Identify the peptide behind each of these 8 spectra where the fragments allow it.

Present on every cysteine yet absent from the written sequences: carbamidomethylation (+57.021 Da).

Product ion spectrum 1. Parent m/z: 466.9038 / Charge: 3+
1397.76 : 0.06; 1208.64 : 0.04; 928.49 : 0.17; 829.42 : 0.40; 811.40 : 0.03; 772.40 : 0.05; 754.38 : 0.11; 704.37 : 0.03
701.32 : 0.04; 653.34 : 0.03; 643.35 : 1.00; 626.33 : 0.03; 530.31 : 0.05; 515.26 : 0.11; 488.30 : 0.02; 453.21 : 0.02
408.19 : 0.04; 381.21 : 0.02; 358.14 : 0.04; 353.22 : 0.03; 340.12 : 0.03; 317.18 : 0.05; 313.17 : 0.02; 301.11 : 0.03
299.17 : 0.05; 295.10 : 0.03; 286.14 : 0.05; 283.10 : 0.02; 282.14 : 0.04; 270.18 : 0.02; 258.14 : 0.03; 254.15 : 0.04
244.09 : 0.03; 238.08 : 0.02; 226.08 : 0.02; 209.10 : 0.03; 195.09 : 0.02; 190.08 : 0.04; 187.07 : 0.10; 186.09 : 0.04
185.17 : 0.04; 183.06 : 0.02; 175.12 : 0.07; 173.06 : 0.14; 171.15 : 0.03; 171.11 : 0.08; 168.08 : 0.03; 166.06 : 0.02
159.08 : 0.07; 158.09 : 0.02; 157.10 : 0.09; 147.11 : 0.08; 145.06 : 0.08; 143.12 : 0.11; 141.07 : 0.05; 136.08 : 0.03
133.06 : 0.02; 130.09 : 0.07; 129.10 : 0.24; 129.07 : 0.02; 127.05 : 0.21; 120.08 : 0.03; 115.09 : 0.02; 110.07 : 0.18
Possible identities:
1. GDQGIVGEP[+15.9949]GRP[+15.9949]GK | fair, 75%
Observed mass: 1397.690 Da
Peak labels: 129.10 y1-H2O | 130.09 y1-NH3 | 143.12 internal GI-CO | 145.06 a2 | 147.11 y1 | 157.10 internal VG | 158.09 internal QG-CO | 159.08 internal GE-CO | 171.11 internal GI | 173.06 b2 | 186.09 internal QG | 187.07 internal GE | 244.09 internal DQ | 270.18 internal GIV | 283.10 b3-H2O | 286.14 internal VGE | 299.17 y3-H2O | 301.11 b3 | 317.18 y3 | 340.12 b4-H2O | 358.14 b4 | 453.21 b5-H2O | 530.31 y5 | 626.33 y6-NH3 | 643.35 y6 | 754.38 y7-H2O | 772.40 y7 | 811.40 y8-H2O | 829.42 y8 | 928.49 y9 | 1208.64 y12-H2O

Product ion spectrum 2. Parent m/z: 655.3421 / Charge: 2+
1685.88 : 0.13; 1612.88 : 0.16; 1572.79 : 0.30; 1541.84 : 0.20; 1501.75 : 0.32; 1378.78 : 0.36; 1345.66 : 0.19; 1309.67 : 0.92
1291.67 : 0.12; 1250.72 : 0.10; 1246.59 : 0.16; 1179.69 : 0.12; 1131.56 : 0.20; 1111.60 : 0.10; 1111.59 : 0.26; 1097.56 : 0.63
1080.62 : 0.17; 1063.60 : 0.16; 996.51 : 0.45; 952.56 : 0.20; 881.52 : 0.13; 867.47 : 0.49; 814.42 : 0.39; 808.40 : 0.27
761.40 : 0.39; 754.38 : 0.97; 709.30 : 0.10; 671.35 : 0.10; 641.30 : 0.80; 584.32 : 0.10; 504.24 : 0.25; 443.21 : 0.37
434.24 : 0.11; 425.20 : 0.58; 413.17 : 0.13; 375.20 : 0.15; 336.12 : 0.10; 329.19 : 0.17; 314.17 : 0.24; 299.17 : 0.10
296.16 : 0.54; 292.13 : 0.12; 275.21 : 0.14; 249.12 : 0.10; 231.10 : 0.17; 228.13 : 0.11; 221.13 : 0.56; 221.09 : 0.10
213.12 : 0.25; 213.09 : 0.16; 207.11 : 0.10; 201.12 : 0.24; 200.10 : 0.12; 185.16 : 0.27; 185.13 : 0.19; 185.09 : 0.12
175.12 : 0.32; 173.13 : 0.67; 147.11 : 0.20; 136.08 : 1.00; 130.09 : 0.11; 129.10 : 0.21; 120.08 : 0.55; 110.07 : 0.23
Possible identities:
1. [+27.9949]-AITEILHEAER | good, 85%
Elemental formula: C56H92N16O20
Error: +1.7 ppm
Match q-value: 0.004
Observed mass: 1308.670 Da
Peak labels: 110.07 imm. H | 175.12 y1 | 185.13 a2 | 213.12 b2 | 296.16 b3-H2O | 314.17 b3 | 375.20 y3 | 425.20 b4-H2O | 443.21 b4 | 504.24 y4 | 641.30 y5 | 754.38 y6 | 867.47 y7 | 996.51 y8 | 1097.56 y9 | 1309.67 precursor

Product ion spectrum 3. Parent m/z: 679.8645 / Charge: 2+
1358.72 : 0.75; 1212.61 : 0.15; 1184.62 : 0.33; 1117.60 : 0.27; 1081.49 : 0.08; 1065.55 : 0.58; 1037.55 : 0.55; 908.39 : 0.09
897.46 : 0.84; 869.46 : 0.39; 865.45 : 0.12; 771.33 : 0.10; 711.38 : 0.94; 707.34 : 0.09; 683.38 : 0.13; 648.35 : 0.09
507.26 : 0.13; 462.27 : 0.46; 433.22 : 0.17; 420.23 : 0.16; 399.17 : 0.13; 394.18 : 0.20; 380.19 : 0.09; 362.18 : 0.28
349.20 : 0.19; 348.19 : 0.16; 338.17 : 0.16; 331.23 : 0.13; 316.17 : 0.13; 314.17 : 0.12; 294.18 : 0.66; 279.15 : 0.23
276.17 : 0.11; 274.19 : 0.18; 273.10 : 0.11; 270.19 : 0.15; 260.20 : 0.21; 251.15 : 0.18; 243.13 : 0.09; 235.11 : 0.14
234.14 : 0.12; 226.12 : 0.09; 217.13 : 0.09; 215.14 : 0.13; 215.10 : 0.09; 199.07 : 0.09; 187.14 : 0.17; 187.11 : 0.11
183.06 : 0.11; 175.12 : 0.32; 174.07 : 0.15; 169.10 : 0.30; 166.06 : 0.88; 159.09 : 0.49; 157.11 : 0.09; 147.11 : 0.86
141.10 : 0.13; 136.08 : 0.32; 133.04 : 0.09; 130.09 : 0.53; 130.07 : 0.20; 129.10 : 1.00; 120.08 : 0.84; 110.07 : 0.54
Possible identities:
1. RIPQSEWPAFK | firm, 99%
Elemental formula: C64H95N17O16
Error: +0.1 ppm
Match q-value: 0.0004
Observed mass: 1357.714 Da
Peak labels: 120.08 imm. F | 129.10 y1-H2O | 130.09 y1-NH3 | 141.10 internal PA-CO | 147.11 y1 | 159.09 imm. W | 169.10 internal PA | 226.12 internal PQ | 270.19 b2 | 276.17 y2-H2O | 294.18 y2 | 316.17 y5-NH3++ | 348.19 y3-NH3 | 380.19 y6-H2O++ | 462.27 y4 | 648.35 y5 | 683.38 a6 | 711.38 b6 | 869.46 a7 | 897.46 b7 | 1037.55 a9 | 1065.55 b9 | 1184.62 a10 | 1212.61 b10 | 1358.72 precursor

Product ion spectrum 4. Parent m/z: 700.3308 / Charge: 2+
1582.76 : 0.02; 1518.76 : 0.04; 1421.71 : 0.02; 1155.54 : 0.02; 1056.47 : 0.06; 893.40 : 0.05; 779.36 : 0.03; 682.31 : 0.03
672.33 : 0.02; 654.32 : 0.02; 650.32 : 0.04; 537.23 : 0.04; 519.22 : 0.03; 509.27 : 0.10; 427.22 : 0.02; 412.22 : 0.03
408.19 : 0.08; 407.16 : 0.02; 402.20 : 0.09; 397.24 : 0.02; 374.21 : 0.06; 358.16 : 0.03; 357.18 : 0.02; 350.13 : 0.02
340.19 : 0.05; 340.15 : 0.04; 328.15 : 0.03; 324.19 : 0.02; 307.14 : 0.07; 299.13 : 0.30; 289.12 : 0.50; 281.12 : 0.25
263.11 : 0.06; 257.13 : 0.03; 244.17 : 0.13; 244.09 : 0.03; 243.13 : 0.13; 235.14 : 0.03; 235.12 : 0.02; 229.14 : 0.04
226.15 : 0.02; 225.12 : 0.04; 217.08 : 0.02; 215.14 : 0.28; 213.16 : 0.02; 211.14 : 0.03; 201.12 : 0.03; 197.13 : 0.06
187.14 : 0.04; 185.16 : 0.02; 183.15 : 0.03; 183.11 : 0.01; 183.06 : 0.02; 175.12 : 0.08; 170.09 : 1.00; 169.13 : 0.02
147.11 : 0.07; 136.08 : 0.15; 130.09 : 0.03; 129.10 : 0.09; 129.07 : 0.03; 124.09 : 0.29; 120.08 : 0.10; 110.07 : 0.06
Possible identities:
1. EIVYNELETCK picked at isotope +2 | good, 90%
Elemental formula: C60H96N14O22S
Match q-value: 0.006
Observed mass: 1398.647 Da (M+2 peak)
Peak labels: 129.10 y1-H2O | 130.09 y1-NH3 | 136.08 imm. Y | 147.11 y1 | 215.14 a2 | 225.12 b2-H2O | 243.13 b2 | 307.14 y2 | 324.19 b3-H2O | 357.18 internal NEL | 407.16 internal YNE | 408.19 y3 | 519.22 y4-H2O | 537.23 y4 | 650.32 y5 | 779.36 y6 | 893.40 y7 | 1056.47 y8 | 1155.54 y9

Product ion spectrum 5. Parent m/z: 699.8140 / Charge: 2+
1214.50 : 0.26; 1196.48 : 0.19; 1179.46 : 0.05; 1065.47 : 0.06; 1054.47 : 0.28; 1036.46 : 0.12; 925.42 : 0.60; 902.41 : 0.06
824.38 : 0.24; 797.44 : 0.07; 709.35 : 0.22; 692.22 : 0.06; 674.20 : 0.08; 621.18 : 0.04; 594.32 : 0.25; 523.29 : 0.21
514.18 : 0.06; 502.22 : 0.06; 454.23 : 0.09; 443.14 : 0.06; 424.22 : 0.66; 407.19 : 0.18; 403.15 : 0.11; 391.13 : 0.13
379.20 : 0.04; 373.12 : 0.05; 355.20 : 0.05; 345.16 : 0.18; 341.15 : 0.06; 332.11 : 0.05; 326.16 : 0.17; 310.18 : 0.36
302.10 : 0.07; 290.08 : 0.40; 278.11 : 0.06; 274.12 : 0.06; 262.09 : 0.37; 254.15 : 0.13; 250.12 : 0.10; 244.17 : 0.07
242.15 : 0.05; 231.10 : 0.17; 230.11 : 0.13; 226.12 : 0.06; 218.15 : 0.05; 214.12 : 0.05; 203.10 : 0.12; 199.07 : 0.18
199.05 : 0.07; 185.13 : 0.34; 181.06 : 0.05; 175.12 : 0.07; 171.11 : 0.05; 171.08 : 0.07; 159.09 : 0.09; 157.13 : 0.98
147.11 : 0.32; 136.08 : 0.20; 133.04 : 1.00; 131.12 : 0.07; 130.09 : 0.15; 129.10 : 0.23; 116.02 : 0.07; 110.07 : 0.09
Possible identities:
1. ALCETDDAVNYK | firm, 99%
Elemental formula: C58H91N15O23S
Error: +0.1 ppm
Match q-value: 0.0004
Observed mass: 1397.613 Da
Peak labels: 129.10 y1-H2O | 130.09 y1-NH3 | 133.04 imm. C(cam) | 136.08 imm. Y | 147.11 y1 | 157.13 a2 | 171.11 internal AV | 185.13 b2 | 203.10 internal ET-CO | 214.12 internal VN | 231.10 internal ET | 250.12 internal NY-CO | 262.09 internal CE-CO | 274.12 internal LC | 278.11 internal NY | 290.08 internal CE | 302.10 internal DDA | 310.18 y2 | 332.11 internal TDD | 345.16 b3 | 373.12 internal CET-H2O | 391.13 internal CET | 403.15 internal TDDA | 407.19 y3-NH3 | 424.22 y3 | 523.29 y4 | 594.32 y5 | 709.35 y6 | 824.38 y7 | 925.42 y8 | 1036.46 y9-H2O | 1054.47 y9 | 1196.48 y10-H2O | 1214.50 y10

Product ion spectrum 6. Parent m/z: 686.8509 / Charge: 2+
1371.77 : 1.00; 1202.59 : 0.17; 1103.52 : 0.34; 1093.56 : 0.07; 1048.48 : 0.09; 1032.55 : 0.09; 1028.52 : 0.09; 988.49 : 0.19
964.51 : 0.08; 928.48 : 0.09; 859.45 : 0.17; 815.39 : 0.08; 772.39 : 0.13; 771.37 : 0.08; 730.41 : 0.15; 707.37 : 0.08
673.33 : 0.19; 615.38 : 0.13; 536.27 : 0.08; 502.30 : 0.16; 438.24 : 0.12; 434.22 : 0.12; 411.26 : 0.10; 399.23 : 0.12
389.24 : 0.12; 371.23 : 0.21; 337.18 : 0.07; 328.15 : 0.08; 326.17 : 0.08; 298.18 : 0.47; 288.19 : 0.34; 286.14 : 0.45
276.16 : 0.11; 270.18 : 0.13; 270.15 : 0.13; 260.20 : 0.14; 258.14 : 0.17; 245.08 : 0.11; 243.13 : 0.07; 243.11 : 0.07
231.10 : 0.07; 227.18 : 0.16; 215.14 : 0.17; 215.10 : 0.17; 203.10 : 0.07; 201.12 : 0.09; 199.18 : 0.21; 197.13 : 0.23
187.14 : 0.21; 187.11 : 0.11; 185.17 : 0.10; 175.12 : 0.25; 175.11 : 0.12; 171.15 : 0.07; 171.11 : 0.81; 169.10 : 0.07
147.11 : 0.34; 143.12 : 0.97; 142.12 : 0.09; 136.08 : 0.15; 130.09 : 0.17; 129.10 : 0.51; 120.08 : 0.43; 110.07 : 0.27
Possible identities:
1. AVVN[+0.9840]EEDLNQLK | firm, 99%
Elemental formula: C58H97N15O23
Error: -0.7 ppm
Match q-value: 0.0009
Observed mass: 1371.687 Da
Peak labels: 129.10 y1-H2O | 130.09 y1-NH3 | 143.12 a2 | 147.11 y1 | 171.11 b2 | 260.20 y2 | 270.18 b3 | 371.23 y3-NH3 | 502.30 y4 | 615.38 y5 | 730.41 y6 | 859.45 y7 | 988.49 y8 | 1103.52 y9 | 1202.59 y10

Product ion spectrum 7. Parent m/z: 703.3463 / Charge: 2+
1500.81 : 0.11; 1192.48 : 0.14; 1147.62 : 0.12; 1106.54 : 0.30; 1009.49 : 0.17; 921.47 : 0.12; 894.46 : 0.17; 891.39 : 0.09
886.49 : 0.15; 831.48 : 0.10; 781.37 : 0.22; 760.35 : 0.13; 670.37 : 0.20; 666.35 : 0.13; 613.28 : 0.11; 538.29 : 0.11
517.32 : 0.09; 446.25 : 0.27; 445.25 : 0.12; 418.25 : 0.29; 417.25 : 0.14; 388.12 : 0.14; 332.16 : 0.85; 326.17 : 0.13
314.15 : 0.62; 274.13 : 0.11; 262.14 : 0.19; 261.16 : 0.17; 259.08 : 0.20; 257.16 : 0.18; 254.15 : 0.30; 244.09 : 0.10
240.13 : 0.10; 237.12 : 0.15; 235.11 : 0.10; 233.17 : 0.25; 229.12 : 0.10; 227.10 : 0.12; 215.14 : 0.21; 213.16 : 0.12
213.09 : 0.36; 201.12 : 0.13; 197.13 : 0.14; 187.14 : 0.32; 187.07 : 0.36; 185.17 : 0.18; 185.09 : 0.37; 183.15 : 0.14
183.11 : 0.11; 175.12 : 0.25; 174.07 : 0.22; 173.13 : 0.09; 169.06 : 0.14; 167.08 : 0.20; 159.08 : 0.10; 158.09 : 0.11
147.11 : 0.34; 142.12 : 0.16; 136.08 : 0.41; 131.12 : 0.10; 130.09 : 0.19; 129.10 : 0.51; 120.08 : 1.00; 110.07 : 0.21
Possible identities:
1. EGLPDLN[+0.9840]QYLDK | firm, 98%
Elemental formula: C62H96N14O23
Error: +0.5 ppm
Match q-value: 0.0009
Observed mass: 1404.678 Da
Peak labels: 129.10 y1-H2O | 130.09 y1-NH3 | 136.08 imm. Y | 147.11 y1 | 159.08 a2 | 169.06 b2-H2O | 187.07 b2 | 262.14 y2 | 326.17 internal LPD | 538.29 y4 | 666.35 y5 | 781.37 y6 | 894.46 y7 | 1009.49 y8 | 1106.54 y9

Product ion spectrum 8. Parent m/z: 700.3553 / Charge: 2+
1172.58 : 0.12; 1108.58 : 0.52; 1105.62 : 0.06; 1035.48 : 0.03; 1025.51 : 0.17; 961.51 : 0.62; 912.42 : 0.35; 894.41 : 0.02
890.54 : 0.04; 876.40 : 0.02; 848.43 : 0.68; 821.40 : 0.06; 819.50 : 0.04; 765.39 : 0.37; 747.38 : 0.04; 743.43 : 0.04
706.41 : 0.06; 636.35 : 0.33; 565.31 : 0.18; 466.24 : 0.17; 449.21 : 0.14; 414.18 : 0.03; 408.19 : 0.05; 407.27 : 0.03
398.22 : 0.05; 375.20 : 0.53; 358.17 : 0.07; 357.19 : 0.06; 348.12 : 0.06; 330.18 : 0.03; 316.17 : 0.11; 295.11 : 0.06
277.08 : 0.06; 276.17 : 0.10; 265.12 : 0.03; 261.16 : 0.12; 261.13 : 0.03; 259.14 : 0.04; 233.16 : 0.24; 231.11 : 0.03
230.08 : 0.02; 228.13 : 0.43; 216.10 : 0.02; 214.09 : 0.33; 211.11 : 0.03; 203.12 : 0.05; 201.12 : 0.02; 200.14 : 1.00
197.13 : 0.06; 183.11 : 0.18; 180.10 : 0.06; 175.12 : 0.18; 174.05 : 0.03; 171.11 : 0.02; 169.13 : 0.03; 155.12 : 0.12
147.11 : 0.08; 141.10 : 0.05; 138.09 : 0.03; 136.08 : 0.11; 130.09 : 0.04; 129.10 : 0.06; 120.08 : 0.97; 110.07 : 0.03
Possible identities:
1. NLFIM[+15.9949]EAVW[+3.9949]TR | good, 90%
Elemental formula: C63H98N16O18S
Error: -0.4 ppm
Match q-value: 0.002
Observed mass: 1398.696 Da
Peak labels: 120.08 imm. F | 171.11 internal AV | 175.12 y1 | 200.14 a2 | 211.11 b2-NH3 | 228.13 b2 | 233.16 internal LF-CO | 259.14 y2-NH3 | 261.13 internal IM[+15.9949] | 261.16 internal LF | 276.17 y2 | 277.08 internal M[+15.9949]E | 348.12 internal M[+15.9949]EA | 357.19 b3-H2O | 358.17 b3-NH3 | 375.20 b3 | 408.19 internal FIM[+15.9949] | 449.21 y3-NH3 | 466.24 y3 | 565.31 y4 | 636.35 y5 | 747.38 y6-H2O | 765.39 y6 | 848.43 y7-CH4SO | 894.41 y7-H2O | 912.42 y7 | 961.51 y8-CH4SO | 1025.51 y8 | 1108.58 y9-CH4SO | 1172.58 y9

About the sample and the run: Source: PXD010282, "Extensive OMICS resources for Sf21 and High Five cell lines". Organisms in this study: Spodoptera frugiperda and Trichoplusia ni. Enzyme: trypsin. Multiply charged fragments may be listed at their singly charged m/z, since the data were charge-deconvoluted.